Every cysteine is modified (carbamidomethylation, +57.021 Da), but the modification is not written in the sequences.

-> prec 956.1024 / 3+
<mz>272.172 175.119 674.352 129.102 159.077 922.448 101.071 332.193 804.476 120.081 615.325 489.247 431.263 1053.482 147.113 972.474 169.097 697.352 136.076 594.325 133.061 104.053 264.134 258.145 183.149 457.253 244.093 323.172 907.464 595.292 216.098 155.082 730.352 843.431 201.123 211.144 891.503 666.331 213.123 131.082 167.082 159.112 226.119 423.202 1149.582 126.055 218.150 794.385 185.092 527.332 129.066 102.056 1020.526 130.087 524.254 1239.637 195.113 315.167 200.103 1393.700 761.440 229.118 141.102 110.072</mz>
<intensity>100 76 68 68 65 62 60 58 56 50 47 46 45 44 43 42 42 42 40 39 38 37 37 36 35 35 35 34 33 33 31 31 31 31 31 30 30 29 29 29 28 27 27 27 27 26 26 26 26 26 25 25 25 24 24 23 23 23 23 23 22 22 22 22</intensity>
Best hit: AES(ph)PPPLPGIDDGM(ox)PGPAVELDASPANR
Assignment confidence: very likely, 90%
Theoretical neutral mass: 2865.2892 Da
Mass error: -1.3 ppm
Intensity explained: 25%
Cleavages seen: 8 of 27
Protein match: pH-response regulator protein palI/prr-5 (prr-5, Q7SFN5)
Order taken from the database: A1-M14, P15-G16, P17-V19, A23-S24, P25-N27
Marked peaks: immonium E at 102.056; immonium M at 104.053; y1 at 175.119; internal-GPA at 226.119; y5-17^2 at 264.134; internal-PGPA at 323.172; y4 at 457.253; y6 at 615.325; b7-98 at 674.352; y14^2 at 697.352; y7 at 730.352; y8 at 843.431; y9 at 972.474; y12 at 1239.637; y14 at 1393.700

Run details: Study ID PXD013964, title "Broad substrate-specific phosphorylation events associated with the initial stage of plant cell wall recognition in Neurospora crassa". The sample analysed here came from Neurospora crassa. Sample conditions: strain: FGSC 2489; genotype: wild type; medium: Vogel's salts, pre-grown on 2% sucrose; treatment: cellobiose; dose: 0.5%; time: 2 minute; extract: IMAC phosphopeptide enrichment. Digestion: trypsin. Source instrument: Q Exactive.